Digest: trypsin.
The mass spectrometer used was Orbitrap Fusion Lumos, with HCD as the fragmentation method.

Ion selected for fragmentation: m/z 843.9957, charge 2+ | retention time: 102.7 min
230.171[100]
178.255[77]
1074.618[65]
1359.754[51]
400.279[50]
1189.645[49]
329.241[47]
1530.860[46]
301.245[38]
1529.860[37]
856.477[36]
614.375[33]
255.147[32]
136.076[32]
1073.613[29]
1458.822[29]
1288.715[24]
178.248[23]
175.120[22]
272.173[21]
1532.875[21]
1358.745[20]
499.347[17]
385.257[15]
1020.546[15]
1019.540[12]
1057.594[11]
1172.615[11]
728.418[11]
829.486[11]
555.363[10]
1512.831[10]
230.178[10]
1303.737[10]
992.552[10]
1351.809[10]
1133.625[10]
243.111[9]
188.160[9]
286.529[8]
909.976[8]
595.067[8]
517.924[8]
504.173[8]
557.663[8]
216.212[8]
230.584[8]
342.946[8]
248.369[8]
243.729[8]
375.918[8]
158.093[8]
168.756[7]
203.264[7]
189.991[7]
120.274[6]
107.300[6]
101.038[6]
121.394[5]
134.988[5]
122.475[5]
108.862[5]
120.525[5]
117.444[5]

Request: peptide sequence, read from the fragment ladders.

Precursor m/z = 843.9957, charge = 2+, neutral mass = 1685.977 Da.

From the C-terminus, the y series, with water plus one proton (19.018) as its origin:
y1 175.120: +156.102 = R
y2 272.173: +97.053 = P
y3 385.257: +113.084 = L/I
y5 555.363: +170.106 = a gap that could be A + V, or G + L/I
y? 1073.613: +518.250 = unidentified residues
y? 1358.745: +285.132 = a gap that could be E + R, or V + W
Last y ion to MH+: 328.24 = V with the terminal +229.16

b ladder, starting at 1.007 for a proton, read from the N-terminus:
b1 329.241: +328.234 = V with the terminal +229.16
b2 400.279: +71.038 = A
b3 499.347: +99.068 = V
b4 614.375: +115.028 = D
b5 728.418: +114.043 = N
b6 856.477: +128.059 = Q
b7 1019.540: +163.063 = Y
b9 1189.645: +170.105 = a gap that could be A + V, or G + L/I

Across the two ladders, b 1019.540 to the complement of y 555.363: 113.09 = L/I
Across the two ladders, b 1189.645 to the complement of y 555.363: 57.02 = G
Across the two ladders, b 1189.645 to the complement of y 385.257: 113.09 = L/I

The match is [TMT6plex]-VAVDNQYLGLIPR (calculated mass 1685.967 Da). The ladders do not distinguish L from I.

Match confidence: 0.99
Explained peaks:
- y1, 175.120
- y2, 272.173
- y3, 385.257
- y5, 555.363
- y9, 1073.613
- y12, 1358.745
- b1, 329.241
- b2, 400.279
- b3, 499.347
- b4, 614.375
- b5, 728.418
- b6, 856.477
- b7, 1019.540
- b9, 1189.645
- y1-NH3, 158.093
- y2-NH3, 255.147
- b9-NH3, 1172.615
- a1, 301.245
- imm. Y, 136.076
- tag ion, 230.171
- b7 M+1, 1020.546